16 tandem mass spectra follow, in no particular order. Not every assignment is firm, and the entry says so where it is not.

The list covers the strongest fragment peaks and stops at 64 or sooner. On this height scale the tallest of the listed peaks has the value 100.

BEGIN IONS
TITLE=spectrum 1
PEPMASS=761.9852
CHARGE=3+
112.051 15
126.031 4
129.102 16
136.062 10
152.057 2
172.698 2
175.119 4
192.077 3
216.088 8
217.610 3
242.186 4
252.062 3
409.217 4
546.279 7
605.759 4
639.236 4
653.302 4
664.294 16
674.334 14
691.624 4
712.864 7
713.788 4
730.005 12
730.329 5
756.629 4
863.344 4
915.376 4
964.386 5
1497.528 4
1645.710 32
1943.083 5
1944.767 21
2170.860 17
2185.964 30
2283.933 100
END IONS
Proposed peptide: IKDS(+79.97)DPEDSDEGEIQHFSR
Conf.: moderate
Other contenders: IKDSDPEDS(+79.97)DEGEIQHFSR, very weak
Too few site-determining ions to place the modification firmly.
Fragment annotation for the first candidate:
| m/z | ion |
|---|---|
| 175.119 | y1 |
| 242.186 | b2 |
| 409.217 | y3 |
| 546.279 | y4 |
| 639.236 | b5 |
| 674.334 | y5 |
| 915.376 | y16-H3PO4(2+) |
| 1497.528 | b13 |
| 1645.710 | y14 |
| 2170.860 | y18 |
| 2283.933 | precursor |

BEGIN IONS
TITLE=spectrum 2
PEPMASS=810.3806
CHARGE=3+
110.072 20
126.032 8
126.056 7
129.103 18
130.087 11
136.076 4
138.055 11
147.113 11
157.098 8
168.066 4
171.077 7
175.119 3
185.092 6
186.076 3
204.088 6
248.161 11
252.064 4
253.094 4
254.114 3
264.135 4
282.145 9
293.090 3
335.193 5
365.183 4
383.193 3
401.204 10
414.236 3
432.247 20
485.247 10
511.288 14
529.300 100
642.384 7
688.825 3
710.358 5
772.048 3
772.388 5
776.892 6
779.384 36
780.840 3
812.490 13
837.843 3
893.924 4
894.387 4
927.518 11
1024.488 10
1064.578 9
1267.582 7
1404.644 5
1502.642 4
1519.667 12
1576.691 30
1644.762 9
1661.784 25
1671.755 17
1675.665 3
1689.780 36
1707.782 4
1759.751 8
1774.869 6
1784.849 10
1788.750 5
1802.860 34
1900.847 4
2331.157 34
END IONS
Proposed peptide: SPSGRPQS(+79.97)PGGYNHDGLLPPSTK
Conf.: very strong
Fragment annotation:
| m/z | ion |
|---|---|
| 110.072 | H immonium |
| 129.103 | y1-H2O |
| 130.087 | y1-NH3 |
| 136.076 | Y immonium |
| 147.113 | y1 |
| 157.098 | a2 |
| 185.092 | b2 |
| 248.161 | y2 |
| 253.094 | int HD |
| 254.114 | b3-H2O |
| 264.135 | int PPS-H2O |
| 282.145 | int PPS |
| 335.193 | y3 |
| 383.193 | int PPST |
| 414.236 | y4-H2O |
| 432.247 | y4 |
| 485.247 | b5 |
| 511.288 | y5-H2O |
| 529.300 | y5 |
| 642.384 | y6 |
| 710.358 | b7 |
| 776.892 | y15(2+) |
| 779.384 | b8-H3PO4 |
| 812.490 | y8 |
| 837.843 | b16(2+) |
| 894.387 | b17(2+) |
| 927.518 | y9 |
| 1064.578 | y10 |
| 1267.582 | b13-H3PO4 |
| 1404.644 | b14-H3PO4 |
| 1519.667 | b15-H3PO4 |
| 1576.691 | b16-H3PO4 |
| 1689.780 | b17-H3PO4 |
| 1802.860 | b18-H3PO4 |
| 1900.847 | b18 |

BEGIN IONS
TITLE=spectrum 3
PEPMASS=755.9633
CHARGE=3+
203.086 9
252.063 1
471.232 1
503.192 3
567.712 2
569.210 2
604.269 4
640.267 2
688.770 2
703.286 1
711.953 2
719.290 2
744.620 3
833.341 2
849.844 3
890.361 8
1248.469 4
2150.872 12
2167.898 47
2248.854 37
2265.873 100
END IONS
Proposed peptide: SASRS(+79.97)PSHDENQGNDGENER
Conf.: weak
Other contenders: S(+79.97)ASRSPSHDENQGNDGENER, very weak; SAS(+79.97)RSPSHDENQGNDGENER, very weak
Too few site-determining ions to place the modification firmly.
Fragment annotation for the first candidate:
| m/z | ion |
|---|---|
| 471.232 | b5-H3PO4 |
| 503.192 | b9(2+) |
| 567.712 | b10(2+) |
| 569.210 | b5 |
| 604.269 | y5 |
| 688.770 | b12(2+) |
| 719.290 | y6 |
| 833.341 | y7 |
| 890.361 | b8 |
| 1248.469 | b11 |
| 2265.873 | precursor |

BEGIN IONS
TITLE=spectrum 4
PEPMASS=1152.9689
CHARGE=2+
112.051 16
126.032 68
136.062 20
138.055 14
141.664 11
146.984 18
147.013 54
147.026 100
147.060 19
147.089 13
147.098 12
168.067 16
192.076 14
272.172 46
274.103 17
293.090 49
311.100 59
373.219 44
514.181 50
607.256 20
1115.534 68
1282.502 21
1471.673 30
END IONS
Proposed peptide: SGEWFESAES(+79.97)PSNDTVETPR
Conf.: moderate
Other contenders: SGEWFES(+79.97)AESPSNDTVETPR, very weak
Too few site-determining ions to place the modification firmly.
Fragment annotation for the first candidate:
| m/z | ion |
|---|---|
| 272.172 | y2 |
| 274.103 | b3 |
| 373.219 | y3 |
| 607.256 | b5 |
| 1115.534 | y10 |
| 1471.673 | y14-H3PO4 |

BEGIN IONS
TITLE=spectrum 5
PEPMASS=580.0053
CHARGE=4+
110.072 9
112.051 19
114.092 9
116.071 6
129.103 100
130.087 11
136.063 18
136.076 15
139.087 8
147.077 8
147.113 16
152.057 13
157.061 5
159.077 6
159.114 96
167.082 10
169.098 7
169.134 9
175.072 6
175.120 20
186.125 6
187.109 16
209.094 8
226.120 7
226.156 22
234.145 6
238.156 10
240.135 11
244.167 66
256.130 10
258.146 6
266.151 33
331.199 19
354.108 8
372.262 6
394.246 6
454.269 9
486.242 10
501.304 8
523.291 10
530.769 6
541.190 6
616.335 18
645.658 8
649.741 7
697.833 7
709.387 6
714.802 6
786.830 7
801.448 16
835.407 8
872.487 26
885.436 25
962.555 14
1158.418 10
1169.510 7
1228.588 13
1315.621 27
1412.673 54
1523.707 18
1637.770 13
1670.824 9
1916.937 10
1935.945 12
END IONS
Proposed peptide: SVS(+79.97)PVKEPSGDS(+79.97)DAGKDEKPK
Conf.: weak
Other contenders: SVS(+79.97)PVKEPS(+79.97)GDSDAGKDEKPK, very weak
Too few site-determining ions to place the modification firmly.
Fragment annotation for the first candidate:
| m/z | ion |
|---|---|
| 129.103 | y1-H2O |
| 130.087 | y1-NH3 |
| 147.113 | y1 |
| 159.114 | a2 |
| 169.098 | b2-H2O |
| 186.125 | int GK |
| 187.109 | b2 |
| 226.156 | y2-H2O |
| 240.135 | int KE-H2O |
| 244.167 | y2 |
| 256.130 | b3-H3PO4 |
| 258.146 | int KE |
| 354.108 | b3 |
| 372.262 | y3 |
| 454.269 | int PVKE |
| 501.304 | y4 |
| 616.335 | y5 |
| 709.387 | b7-H3PO4 |
| 801.448 | y7 |
| 835.407 | y16-H3PO4(2+) |
| 872.487 | y8 |
| 1228.588 | y12-H3PO4 |
| 1315.621 | y13-H3PO4 |
| 1412.673 | y14-H3PO4 |

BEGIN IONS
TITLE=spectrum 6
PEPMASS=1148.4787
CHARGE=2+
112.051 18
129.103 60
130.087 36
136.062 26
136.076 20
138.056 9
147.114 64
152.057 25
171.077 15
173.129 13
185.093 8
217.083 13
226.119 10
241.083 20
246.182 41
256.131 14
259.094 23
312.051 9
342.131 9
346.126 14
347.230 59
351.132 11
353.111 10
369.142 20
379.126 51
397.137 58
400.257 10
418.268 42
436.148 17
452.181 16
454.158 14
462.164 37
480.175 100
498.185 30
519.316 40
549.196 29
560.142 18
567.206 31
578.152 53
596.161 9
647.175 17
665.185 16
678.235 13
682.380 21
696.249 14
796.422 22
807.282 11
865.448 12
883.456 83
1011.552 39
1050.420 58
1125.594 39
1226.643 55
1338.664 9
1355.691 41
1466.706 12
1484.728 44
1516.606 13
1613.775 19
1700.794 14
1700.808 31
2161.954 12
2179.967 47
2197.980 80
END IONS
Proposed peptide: (-17.03)-QDS(+79.97)TTSEEETNKSNYTATVK
Conf.: moderate
Other contenders: (-17.03)-QDST(+79.97)TSEEETNKSNYTATVK, very weak; (-17.03)-QDSTT(+79.97)SEEETNKSNYTATVK, very weak
Too few site-determining ions to place the modification firmly.
Fragment annotation for the first candidate:
| m/z | ion |
|---|---|
| 129.103 | y1-H2O |
| 130.087 | y1-NH3 |
| 136.076 | Y immonium |
| 147.114 | y1 |
| 217.083 | int SE |
| 241.083 | int EE-H2O |
| 246.182 | y2 |
| 259.094 | int EE |
| 346.126 | int SEE |
| 347.230 | y3 |
| 397.137 | b4-H3PO4 |
| 400.257 | y4-H2O |
| 418.268 | y4 |
| 498.185 | b5-H3PO4 |
| 519.316 | y5 |
| 578.152 | b5-H2O |
| 596.161 | b5 |
| 665.185 | b6-H2O |
| 682.380 | y6 |
| 796.422 | y7 |
| 865.448 | y8-H2O |
| 883.456 | y8 |
| 1011.552 | y9 |
| 1125.594 | y10 |
| 1226.643 | y11 |
| 1338.664 | y12-NH3 |
| 1355.691 | y12 |
| 1466.706 | y13-H2O |
| 1484.728 | y13 |
| 1516.606 | b14-H3PO4 |
| 1613.775 | y14 |
| 1700.794 | y15 |

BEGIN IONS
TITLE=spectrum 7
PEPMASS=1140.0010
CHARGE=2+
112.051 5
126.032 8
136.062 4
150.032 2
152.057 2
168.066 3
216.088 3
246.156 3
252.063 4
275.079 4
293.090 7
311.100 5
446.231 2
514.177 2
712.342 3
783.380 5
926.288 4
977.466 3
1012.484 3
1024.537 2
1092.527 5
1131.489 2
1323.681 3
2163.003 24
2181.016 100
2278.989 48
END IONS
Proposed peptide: TGS(+79.97)SATEDQALNQIAHEAEAR
Conf.: weak
Other contenders: T(+79.97)GSSATEDQALNQIAHEAEAR, very weak; TGSS(+79.97)ATEDQALNQIAHEAEAR, very weak
Too few site-determining ions to place the modification firmly.
Fragment annotation for the first candidate:
| m/z | ion |
|---|---|
| 246.156 | y2 |
| 446.231 | y4 |
| 712.342 | y6 |
| 783.380 | y7 |
| 977.466 | y18(2+) |
| 1024.537 | y9 |
| 1131.489 | precursor-NH3(2+) |
| 2278.989 | precursor |

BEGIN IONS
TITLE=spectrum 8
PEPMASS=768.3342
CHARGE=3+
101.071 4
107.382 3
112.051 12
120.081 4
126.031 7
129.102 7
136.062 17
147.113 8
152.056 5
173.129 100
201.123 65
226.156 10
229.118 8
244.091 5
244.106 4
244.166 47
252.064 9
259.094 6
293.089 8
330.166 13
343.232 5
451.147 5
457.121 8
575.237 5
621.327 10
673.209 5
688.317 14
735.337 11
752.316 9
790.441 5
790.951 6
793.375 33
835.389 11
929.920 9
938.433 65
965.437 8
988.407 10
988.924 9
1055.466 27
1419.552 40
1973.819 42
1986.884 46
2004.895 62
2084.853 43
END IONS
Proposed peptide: TVEPRPES(+79.97)GSQDFGDYDVPK
Conf.: weak
Other contenders: TVEPRPESGS(+79.97)QDFGDYDVPK, very weak
Too few site-determining ions to place the modification firmly.
Fragment annotation for the first candidate:
| m/z | ion |
|---|---|
| 101.071 | Q immonium |
| 120.081 | F immonium |
| 129.102 | y1-H2O |
| 147.113 | y1 |
| 173.129 | a2 |
| 201.123 | b2 |
| 226.156 | y2-H2O |
| 229.118 | int VE |
| 244.091 | int QD |
| 244.166 | y2 |
| 330.166 | b3 |
| 343.232 | y3 |
| 451.147 | int GDYD |
| 621.327 | y5 |
| 735.337 | b14-H3PO4(2+) |
| 793.375 | y7 |
| 938.433 | y17-H3PO4(2+) |
| 1055.466 | y9 |
| 1973.819 | y17 |
| 2004.895 | y18-H3PO4 |
| 2084.853 | y18-H2O |

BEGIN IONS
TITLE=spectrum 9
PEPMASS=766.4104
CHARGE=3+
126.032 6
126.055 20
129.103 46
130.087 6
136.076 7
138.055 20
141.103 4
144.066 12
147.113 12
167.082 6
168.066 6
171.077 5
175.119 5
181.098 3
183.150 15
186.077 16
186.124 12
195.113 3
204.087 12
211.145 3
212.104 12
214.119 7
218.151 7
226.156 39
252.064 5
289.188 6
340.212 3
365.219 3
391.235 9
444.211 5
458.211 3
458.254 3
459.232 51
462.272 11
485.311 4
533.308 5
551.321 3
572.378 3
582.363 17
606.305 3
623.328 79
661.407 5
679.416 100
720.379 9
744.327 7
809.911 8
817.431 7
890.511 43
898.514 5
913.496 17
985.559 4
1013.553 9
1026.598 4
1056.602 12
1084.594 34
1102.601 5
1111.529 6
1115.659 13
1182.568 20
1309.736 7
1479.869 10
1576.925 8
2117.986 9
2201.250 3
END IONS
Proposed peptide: NVSRPS(+79.97)PPPVAPKPNPPPVAAK
Conf.: moderate
Other contenders: NVS(+79.97)RPSPPPVAPKPNPPPVAAK, very weak
Too few site-determining ions to place the modification firmly.
Fragment annotation for the first candidate:
| m/z | ion |
|---|---|
| 129.103 | y1-H2O |
| 130.087 | y1-NH3 |
| 147.113 | y1 |
| 186.124 | a2 |
| 195.113 | int PP |
| 212.104 | int PN |
| 214.119 | b2 |
| 218.151 | y2 |
| 226.156 | int PK |
| 289.188 | y3 |
| 340.212 | y7(2+) |
| 365.219 | int PPVA |
| 391.235 | int PPPV |
| 458.211 | b8(2+) |
| 462.272 | int PPPVA |
| 485.311 | y5 |
| 533.308 | int PPPVAA |
| 582.363 | y6 |
| 623.328 | b6-H3PO4 |
| 679.416 | y7 |
| 720.379 | b7-H3PO4 |
| 809.911 | b15(2+) |
| 817.431 | b8-H3PO4 |
| 890.511 | y9 |
| 1013.553 | b10-H3PO4 |
| 1084.594 | b11-H3PO4 |
| 1111.529 | b10 |
| 1115.659 | y11 |
| 1182.568 | b11 |
| 1309.736 | b13-H3PO4 |
| 1479.869 | y15 |
| 1576.925 | y16 |

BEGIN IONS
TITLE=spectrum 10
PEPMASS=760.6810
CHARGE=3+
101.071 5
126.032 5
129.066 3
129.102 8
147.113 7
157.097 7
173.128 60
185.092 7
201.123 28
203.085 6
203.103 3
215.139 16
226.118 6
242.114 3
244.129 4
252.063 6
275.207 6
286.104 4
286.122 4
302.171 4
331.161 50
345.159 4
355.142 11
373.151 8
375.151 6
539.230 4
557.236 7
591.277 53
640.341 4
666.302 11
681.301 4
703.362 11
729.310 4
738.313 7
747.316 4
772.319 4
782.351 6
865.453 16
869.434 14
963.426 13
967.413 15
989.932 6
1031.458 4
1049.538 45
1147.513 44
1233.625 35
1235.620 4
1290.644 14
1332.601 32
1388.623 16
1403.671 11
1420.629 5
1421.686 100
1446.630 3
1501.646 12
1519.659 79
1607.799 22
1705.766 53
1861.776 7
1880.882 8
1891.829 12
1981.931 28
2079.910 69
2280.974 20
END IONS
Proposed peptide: TVTSGEPSTSPPTAPS(+79.97)PTDDKK
Conf.: strong
Fragment annotation:
| m/z | ion |
|---|---|
| 129.102 | y1-H2O |
| 147.113 | y1 |
| 173.128 | a2 |
| 201.123 | b2 |
| 244.129 | y4-H2O(2+) |
| 275.207 | y2 |
| 302.171 | b3 |
| 375.151 | int TSGE |
| 703.362 | y6 |
| 869.434 | y8-H3PO4 |
| 967.413 | y8 |
| 989.932 | y19(2+) |
| 1031.458 | y20-H2O(2+) |
| 1235.620 | y12-H3PO4 |
| 1420.629 | y13 |
| 1607.799 | y16-H3PO4 |
| 1705.766 | y16 |
| 1880.882 | y19-H3PO4 |
| 1891.829 | y18 |
| 1981.931 | y20-H3PO4 |
| 2079.910 | y20 |

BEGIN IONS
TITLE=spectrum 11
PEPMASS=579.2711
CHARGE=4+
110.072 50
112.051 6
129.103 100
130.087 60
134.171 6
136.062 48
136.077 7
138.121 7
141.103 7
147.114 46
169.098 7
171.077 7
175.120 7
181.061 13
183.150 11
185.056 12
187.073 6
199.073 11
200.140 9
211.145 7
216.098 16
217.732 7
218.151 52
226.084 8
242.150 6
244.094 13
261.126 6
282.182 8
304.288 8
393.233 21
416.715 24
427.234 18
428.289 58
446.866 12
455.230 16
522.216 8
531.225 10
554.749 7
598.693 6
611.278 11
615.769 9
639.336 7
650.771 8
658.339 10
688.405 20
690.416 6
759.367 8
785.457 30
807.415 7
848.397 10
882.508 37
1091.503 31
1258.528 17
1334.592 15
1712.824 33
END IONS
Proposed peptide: NEGSDSRHPERS(+79.97)PPPYPLAK
Conf.: weak
Other contenders: NEGS(+79.97)DSRHPERSPPPYPLAK, very weak; NEGSDS(+79.97)RHPERSPPPYPLAK, very weak
Too few site-determining ions to place the modification firmly.
Fragment annotation for the first candidate:
| m/z | ion |
|---|---|
| 110.072 | H immonium |
| 129.103 | y1-H2O |
| 130.087 | y1-NH3 |
| 136.077 | Y immonium |
| 147.114 | y1 |
| 183.150 | int PL-CO |
| 187.073 | int EG |
| 200.140 | y2-H2O |
| 211.145 | int PL |
| 216.098 | a2 |
| 218.151 | y2 |
| 226.084 | b2-H2O |
| 244.094 | b2 |
| 261.126 | int PY |
| 282.182 | int PLA |
| 393.233 | y7(2+) |
| 428.289 | y4 |
| 455.230 | int PPPY |
| 688.405 | y6 |
| 785.457 | y7 |
| 882.508 | y8 |
| 1091.503 | y19-H2O(2+) |
| 1334.592 | b12-H3PO4 |

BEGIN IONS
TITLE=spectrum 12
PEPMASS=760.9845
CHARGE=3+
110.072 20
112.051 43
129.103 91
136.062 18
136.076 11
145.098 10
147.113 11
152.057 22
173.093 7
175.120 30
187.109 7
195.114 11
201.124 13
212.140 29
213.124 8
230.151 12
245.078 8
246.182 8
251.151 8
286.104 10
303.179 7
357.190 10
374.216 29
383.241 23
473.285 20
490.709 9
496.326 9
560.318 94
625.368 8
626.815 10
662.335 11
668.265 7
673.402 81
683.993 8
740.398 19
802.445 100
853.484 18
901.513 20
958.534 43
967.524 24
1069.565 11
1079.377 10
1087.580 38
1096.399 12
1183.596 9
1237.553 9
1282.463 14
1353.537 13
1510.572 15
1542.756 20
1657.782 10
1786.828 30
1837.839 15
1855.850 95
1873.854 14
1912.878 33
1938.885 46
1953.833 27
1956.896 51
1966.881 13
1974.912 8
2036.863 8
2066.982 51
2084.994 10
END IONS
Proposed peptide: KTS(+79.97)EDRDS(+79.97)DEGVELSVAQR
Conf.: strong
Fragment annotation:
| m/z | ion |
|---|---|
| 175.120 | y1 |
| 187.109 | int SV |
| 201.124 | int LS |
| 212.140 | b2-H2O |
| 213.124 | b2-NH3 |
| 230.151 | b2 |
| 245.078 | int ED |
| 303.179 | y2 |
| 357.190 | y3-NH3 |
| 374.216 | y3 |
| 473.285 | y4 |
| 560.318 | y5 |
| 673.402 | y6 |
| 802.445 | y7 |
| 901.513 | y8 |
| 958.534 | y9 |
| 1069.565 | y10-H2O |
| 1087.580 | y10 |
| 1096.399 | b9-H3PO4 |
| 1282.463 | b11-H3PO4 |
| 1510.572 | b13-H3PO4 |
| 1542.756 | y14-H3PO4 |
| 1657.782 | y15-H3PO4 |
| 1786.828 | y16-H3PO4 |
| 1953.833 | y17-H3PO4 |

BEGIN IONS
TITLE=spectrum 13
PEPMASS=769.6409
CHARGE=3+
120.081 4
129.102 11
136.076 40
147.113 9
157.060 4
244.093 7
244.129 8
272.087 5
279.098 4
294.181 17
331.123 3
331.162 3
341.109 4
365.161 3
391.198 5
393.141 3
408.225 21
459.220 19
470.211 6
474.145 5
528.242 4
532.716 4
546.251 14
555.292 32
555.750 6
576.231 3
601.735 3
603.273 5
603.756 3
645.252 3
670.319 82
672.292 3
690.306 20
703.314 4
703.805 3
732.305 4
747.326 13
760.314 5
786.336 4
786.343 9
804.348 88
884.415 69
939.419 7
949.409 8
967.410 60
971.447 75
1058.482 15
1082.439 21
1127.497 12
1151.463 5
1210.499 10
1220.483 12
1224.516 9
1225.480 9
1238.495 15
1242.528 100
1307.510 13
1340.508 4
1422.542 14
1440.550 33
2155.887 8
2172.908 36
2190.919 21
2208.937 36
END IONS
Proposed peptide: KDSGASGSGGYDS(+79.97)SSDVDFNFK
Conf.: very strong
Fragment annotation:
| m/z | ion |
|---|---|
| 120.081 | F immonium |
| 129.102 | y1-H2O |
| 136.076 | Y immonium |
| 147.113 | y1 |
| 244.129 | b2 |
| 279.098 | int YD |
| 294.181 | y2 |
| 331.123 | int DSGA |
| 331.162 | b3 |
| 365.161 | b9-H2O(2+) |
| 391.198 | y3-NH3 |
| 393.141 | int GGYD |
| 408.225 | y3 |
| 459.220 | b5 |
| 528.242 | b6-H2O |
| 532.716 | b12-H2O(2+) |
| 546.251 | b6 |
| 555.292 | y4 |
| 576.231 | b13-H3PO4(2+) |
| 603.273 | b7 |
| 670.319 | y5 |
| 672.292 | b8-H2O |
| 690.306 | b8 |
| 747.326 | b9 |
| 760.314 | y14-H3PO4(2+) |
| 786.336 | b10-H2O |
| 804.348 | b10 |
| 884.415 | y7 |
| 939.419 | a11 |
| 949.409 | b11-H2O |
| 967.410 | b11 |
| 971.447 | y8 |
| 1058.482 | y9 |
| 1082.439 | b12 |
| 1127.497 | y10-H3PO4 |
| 1151.463 | b13-H3PO4 |
| 1225.480 | y10 |
| 1238.495 | b14-H3PO4 |
| 1242.528 | y11-H3PO4 |
| 1340.508 | y11 |
| 1440.550 | b16-H3PO4 |

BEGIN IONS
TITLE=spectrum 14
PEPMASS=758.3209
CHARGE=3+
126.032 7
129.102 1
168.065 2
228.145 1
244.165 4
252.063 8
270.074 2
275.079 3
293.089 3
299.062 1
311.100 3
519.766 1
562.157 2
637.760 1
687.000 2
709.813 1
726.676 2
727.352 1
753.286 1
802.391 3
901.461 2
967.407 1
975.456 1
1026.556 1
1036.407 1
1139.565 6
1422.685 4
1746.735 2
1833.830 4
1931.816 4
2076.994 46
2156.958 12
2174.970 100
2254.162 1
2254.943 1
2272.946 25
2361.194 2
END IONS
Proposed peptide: RAS(+79.97)VGSDVS(+79.97)DTHVDEEGKPK
Conf.: weak
Other contenders: RASVGS(+79.97)DVS(+79.97)DTHVDEEGKPK, very weak
Too few site-determining ions to place the modification firmly.
Fragment annotation for the first candidate:
| m/z | ion |
|---|---|
| 129.102 | y1-H2O |
| 228.145 | b2 |
| 244.165 | y2 |
| 519.766 | y9(2+) |
| 637.760 | b12-H3PO4(2+) |
| 753.286 | b7 |
| 802.391 | y7 |
| 901.461 | y8 |
| 1036.407 | b10-H3PO4 |
| 1139.565 | y10 |
| 1422.685 | y13-H3PO4 |
| 1931.816 | b18-H3PO4 |
| 2272.946 | precursor |

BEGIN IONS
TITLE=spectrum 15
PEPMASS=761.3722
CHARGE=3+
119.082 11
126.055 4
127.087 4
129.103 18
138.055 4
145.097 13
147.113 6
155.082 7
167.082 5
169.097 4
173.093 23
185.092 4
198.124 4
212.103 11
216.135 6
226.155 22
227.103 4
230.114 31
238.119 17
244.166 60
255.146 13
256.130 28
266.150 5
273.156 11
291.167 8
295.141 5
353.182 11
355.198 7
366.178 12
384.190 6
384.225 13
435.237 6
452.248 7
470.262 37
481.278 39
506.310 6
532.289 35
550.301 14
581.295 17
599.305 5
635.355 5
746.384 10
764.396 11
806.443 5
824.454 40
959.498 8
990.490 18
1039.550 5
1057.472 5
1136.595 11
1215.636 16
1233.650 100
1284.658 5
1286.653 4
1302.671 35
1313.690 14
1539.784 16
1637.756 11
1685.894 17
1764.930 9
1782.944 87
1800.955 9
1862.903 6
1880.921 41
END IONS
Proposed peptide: ATTQPPASKS(+79.97)PPSQPKEPEPK
Conf.: strong
Other contenders: ATTQPPAS(+79.97)KSPPSQPKEPEPK, very weak
Too few site-determining ions to place the modification firmly.
Fragment annotation for the first candidate:
| m/z | ion |
|---|---|
| 129.103 | y1-H2O |
| 145.097 | a2 |
| 147.113 | y1 |
| 155.082 | b2-H2O |
| 167.082 | int PS-H2O |
| 169.097 | int PA |
| 173.093 | b2 |
| 185.092 | int PS |
| 198.124 | int SK-H2O |
| 212.103 | int TQ-H2O |
| 216.135 | int SK |
| 226.155 | y2-H2O |
| 227.103 | int EP |
| 230.114 | int TQ |
| 244.166 | y2 |
| 256.130 | b3-H2O |
| 266.150 | int PPA |
| 353.182 | int PPAS |
| 355.198 | y3-H2O |
| 384.190 | b4-H2O |
| 384.225 | int PASK |
| 452.248 | y4-H2O |
| 470.262 | y4 |
| 481.278 | int PPASK |
| 581.295 | y5-H2O |
| 599.305 | y5 |
| 635.355 | int PPSQPK |
| 806.443 | y7-H2O |
| 824.454 | y7 |
| 1039.550 | y9 |
| 1136.595 | y10 |
| 1215.636 | y11-H2O |
| 1233.650 | y11 |
| 1302.671 | y12-H3PO4 |
| 1685.894 | y16-H3PO4 |
| 1782.944 | y17-H3PO4 |
| 1862.903 | y17-H2O |
| 1880.921 | y17 |

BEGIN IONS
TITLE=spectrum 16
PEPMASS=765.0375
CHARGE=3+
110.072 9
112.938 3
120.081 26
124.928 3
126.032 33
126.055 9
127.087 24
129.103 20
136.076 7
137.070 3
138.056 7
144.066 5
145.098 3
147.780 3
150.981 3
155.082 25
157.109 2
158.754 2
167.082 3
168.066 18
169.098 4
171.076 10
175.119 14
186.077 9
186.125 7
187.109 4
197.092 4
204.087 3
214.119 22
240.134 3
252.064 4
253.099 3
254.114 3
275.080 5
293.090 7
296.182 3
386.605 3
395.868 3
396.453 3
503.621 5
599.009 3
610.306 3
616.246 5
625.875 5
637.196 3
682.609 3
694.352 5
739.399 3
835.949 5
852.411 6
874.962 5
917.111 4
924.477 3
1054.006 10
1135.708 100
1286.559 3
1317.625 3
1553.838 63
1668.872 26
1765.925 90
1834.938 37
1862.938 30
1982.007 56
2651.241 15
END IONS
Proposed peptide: VNFS(+79.97)PDSSEDIRQPQKPLR
Conf.: strong
Fragment annotation:
| m/z | ion |
|---|---|
| 120.081 | F immonium |
| 157.109 | y1-H2O |
| 175.119 | y1 |
| 186.125 | a2 |
| 197.092 | b2-NH3 |
| 214.119 | b2 |
| 625.875 | y10(2+) |
| 1135.708 | y9 |
| 1553.838 | y13 |
| 1668.872 | y14 |
| 1765.925 | y15 |
| 1834.938 | y16-H3PO4 |
| 1982.007 | y17-H3PO4 |

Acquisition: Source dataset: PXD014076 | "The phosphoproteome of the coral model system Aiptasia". The sample derives from Exaiptasia diaphana. Cleaved with trypsin. The software merged each recognised isotope cluster into one peak at charge 1.